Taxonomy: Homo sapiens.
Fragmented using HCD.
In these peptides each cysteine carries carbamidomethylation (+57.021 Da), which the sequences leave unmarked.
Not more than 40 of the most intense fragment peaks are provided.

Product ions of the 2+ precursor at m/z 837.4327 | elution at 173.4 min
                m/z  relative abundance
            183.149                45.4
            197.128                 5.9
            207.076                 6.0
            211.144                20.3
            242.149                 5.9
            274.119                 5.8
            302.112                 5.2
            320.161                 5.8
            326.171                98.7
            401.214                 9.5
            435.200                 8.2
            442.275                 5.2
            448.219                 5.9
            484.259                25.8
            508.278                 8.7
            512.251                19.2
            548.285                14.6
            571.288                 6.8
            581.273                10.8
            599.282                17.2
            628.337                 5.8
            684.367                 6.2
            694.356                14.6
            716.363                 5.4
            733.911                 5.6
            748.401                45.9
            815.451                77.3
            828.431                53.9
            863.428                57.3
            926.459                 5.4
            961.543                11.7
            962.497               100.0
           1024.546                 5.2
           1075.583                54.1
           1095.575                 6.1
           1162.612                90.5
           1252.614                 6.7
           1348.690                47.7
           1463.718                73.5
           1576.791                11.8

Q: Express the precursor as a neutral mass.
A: (m/z − 1.00728) × 2 = 1672.851 Da.

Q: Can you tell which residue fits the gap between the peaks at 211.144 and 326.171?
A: The spacing comes out at 115.027. That corresponds to aspartate (D), residue mass 115.027.

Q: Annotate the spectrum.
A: 435.20 is y3; 548.29 is y4; 748.40 is y6; 863.43 is y7; 962.50 is y8; 1075.58 is y9; 1162.61 is y10; 1348.69 is y11; 1463.72 is y12; 1576.79 is y13; 211.14 is b2; 326.17 is b3; 512.25 is b4; 599.28 is b5; 926.46 is b8; 581.27 is b5-H2O; 694.36 is b6-H2O; 183.15 is a2; 571.29 is a5; 828.43 is prec-H2O++; 274.12 is int. WS; 302.11 is int. DW

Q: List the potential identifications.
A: PLDWSIVDSILMER
Reliability: 99%
Competing matches: n/a

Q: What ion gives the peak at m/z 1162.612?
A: m/z 1162.612 is labelled y10, which refers to the last 10 residues (SIVDSILMER), charge 1+.

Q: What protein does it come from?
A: RNA-binding protein 25 (RBM25, P49756), residues 756 to 769.